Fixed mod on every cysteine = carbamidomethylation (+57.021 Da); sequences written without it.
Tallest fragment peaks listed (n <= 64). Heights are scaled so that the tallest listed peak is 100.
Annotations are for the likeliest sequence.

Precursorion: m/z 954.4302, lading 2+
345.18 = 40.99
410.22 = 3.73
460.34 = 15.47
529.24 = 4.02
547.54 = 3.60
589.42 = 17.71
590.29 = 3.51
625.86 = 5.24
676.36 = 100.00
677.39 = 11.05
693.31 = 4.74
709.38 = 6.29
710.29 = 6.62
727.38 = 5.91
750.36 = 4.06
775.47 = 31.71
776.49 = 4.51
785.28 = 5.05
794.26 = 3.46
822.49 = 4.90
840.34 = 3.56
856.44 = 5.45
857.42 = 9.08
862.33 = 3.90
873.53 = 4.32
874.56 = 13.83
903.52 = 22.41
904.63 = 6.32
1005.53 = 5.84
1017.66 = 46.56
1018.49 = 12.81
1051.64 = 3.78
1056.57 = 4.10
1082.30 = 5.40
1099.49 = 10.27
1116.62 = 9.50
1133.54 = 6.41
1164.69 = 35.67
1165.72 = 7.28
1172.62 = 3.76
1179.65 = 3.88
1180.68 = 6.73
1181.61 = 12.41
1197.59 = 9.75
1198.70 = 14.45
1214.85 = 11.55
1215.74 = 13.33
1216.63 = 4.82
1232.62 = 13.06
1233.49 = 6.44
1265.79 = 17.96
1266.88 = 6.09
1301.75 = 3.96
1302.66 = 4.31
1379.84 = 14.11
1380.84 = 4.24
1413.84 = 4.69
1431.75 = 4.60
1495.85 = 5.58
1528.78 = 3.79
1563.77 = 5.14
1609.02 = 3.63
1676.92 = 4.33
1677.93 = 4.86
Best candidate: unassigned
Observed mass: 1906.846 Da

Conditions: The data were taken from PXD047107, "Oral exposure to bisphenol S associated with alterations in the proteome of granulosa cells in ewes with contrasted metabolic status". Source species: Ovis aries. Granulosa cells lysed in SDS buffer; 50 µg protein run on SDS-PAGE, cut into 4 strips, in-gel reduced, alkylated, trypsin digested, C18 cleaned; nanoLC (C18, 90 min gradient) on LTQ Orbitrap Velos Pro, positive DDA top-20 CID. Sample details: strain: Ile-de-France; material: granulosa cells from preovulatory follicles; fraction: gel band 3. Enzyme used for proteolysis: trypsin. Recorded on LTQ Orbitrap Velos. Fragments were measured at unit resolution, so match them within 0.5 m/z.